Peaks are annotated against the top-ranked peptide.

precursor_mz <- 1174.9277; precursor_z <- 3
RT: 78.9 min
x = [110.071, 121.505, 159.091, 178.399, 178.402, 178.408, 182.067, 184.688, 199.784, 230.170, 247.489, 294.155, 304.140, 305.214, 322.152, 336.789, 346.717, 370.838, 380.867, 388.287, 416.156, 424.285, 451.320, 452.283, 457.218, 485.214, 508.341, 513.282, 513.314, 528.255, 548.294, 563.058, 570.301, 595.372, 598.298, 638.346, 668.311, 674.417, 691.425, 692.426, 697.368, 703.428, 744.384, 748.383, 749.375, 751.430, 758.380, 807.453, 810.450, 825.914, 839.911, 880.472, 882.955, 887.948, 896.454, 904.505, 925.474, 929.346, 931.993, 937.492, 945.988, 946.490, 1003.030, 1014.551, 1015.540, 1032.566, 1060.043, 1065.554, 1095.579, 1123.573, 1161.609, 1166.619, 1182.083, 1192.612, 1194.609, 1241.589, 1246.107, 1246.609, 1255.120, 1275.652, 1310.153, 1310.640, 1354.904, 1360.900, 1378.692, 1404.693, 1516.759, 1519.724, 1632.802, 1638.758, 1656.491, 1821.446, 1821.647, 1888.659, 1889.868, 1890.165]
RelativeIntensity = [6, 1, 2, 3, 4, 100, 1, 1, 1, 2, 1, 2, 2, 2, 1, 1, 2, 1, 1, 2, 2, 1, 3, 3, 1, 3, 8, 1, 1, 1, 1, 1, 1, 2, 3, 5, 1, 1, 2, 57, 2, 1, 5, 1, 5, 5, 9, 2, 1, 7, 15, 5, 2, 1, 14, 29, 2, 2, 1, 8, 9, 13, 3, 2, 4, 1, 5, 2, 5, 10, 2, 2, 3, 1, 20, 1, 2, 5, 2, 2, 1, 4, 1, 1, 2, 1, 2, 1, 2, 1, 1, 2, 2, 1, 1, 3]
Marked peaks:
mz,ion
451.32,y1+
508.34,y2+
595.37,y3+
692.43,y4+
346.72,y4++
807.45,y5+
904.51,y6+
1032.57,y7+
1161.61,y8+
1275.65,y9+
1404.69,y10+
1519.72,y11+
1632.80,y12+
452.28,b1+
638.35,b3+
751.43,b4+
880.47,b5+
937.49,b6+
1123.57,b7+
1194.61,b8+
1378.69,b10+
758.38,b11++
839.91,b12++
896.45,b13++
945.99,b14++
1060.04,b16++
1246.11,b19++
674.42,y4-H2O+
1014.55,y7-H2O+
1015.54,y7-NH3+
749.38,b11-H2O++
424.29,a1+
1095.58,a7+
1166.62,a8+
304.14,PSH-H2O internal
322.15,PSH internal
485.21,PSHY internal
513.28,HYLV internal
598.30,PSHYL internal
697.37,PSHYLV internal
110.07,immonium H
159.09,immonium W
305.21,cleaved tag
946.49,b14++ isotope
1246.61,b19++ isotope
Best match: (+304.21)-FGELEGWAPSHYLVLDENEQPDPSGK(+304.21) [almost certain]
Formula: C147[13C]14H238N34[15N]4O50; Mass error: +0.4 ppm; Bonds covered: 23 of 25; Organism: Homo sapiens; Neutral mass: 3521.761 Da

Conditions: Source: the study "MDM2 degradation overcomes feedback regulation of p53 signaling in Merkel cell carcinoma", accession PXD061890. Sample species: Homo sapiens. Protein digestion was performed with trypsin. MS instrument: Orbitrap Fusion Lumos | fragmentation: HCD.